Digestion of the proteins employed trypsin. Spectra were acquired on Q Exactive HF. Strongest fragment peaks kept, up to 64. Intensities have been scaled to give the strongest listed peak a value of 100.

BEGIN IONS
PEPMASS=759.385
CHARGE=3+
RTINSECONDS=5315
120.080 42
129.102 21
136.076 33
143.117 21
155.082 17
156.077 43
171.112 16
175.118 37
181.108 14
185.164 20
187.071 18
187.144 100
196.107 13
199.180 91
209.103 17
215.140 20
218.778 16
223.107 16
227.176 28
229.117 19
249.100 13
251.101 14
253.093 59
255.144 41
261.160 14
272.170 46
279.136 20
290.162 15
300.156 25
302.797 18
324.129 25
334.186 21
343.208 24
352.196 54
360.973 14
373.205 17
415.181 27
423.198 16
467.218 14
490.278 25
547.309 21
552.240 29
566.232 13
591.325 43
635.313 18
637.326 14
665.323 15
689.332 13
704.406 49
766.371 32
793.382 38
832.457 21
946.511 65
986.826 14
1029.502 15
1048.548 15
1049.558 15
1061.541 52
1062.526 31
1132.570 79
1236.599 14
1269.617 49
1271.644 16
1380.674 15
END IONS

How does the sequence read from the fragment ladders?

Precursor m/z 759.385, charge 3+, neutral mass 2275.133 Da.

Start at 19.018 (water plus a proton) and follow the y series from the C-terminus:
y1 175.118: +156.100 = R
y2 272.170: +97.052 = P
y3 343.208: +71.038 = A
y4 490.278: +147.070 = F
y5 591.325: +101.047 = T
y6 704.406: +113.081 = L/I
y7 832.457: +128.051 = Q
y8 946.511: +114.054 = N
y9 1061.541: +115.030 = D
y10 1132.570: +71.029 = A
y11 1269.617: +137.047 = H
From the final y ion to the full peptide (MH+): 1006.52 = a stretch that the mass alone does not identify

Beginning at a proton (1.007), read the b ions from the N-terminus:
b2 215.140: +214.133 = perhaps L/I + T (order unknown)
b3 352.196: +137.056 = H
b4 467.218: +115.022 = tentatively D
b6 637.326: +170.108 = perhaps A + V, or G + L/I (order unknown)
b7 766.371: +129.045 = E

Joining the ladders at b 766.371 and y 1269.617: 241.16 = perhaps K + L/I, or L/I + Q (order unknown)

Together the steps give [214.133 Da]H[115.022 Da][170.108 Da]E[241.16 Da]HADNQLTFAPR, with each open stretch written as its mass. Mass does not tell L from I, so L stands for either.

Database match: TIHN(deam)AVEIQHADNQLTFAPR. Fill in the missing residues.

214.133 Da is TI, whose residues add up to 214.132.
115.022 Da is N(deam), whose residues add up to 115.027.
170.108 Da is AV, whose residues add up to 170.106.
241.16 Da is IQ, whose residues add up to 241.143.
Total: 2275.135 Da calculated, 2275.133 Da from the precursor.

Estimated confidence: confident
Peak annotations: 120.080 imm F, 143.117 internal-AV-CO, 171.112 internal-AV, 175.118 y1, 181.108 internal-HA-CO, 187.071 internal-N(deam)A, 187.144 a2, 209.103 internal-HA, 215.140 b2, 229.117 internal-VE, 253.093 internal-HN(deam), 255.144 y2-NH3, 272.170 y2, 300.156 internal-AVE, 324.129 internal-HN(deam)A, 334.186 b3-H2O, 343.208 y3, 352.196 b3, 415.181 internal-N(deam)AVE, 423.198 internal-HN(deam)AV, 467.218 b4, 490.278 y4, 591.325 y5, 635.313 y11++, 637.326 b6, 704.406 y6, 766.371 b7, 832.457 y7, 946.511 y8, 1061.541 y9, 1132.570 y10, 1269.617 y11, 1380.674 y12-NH3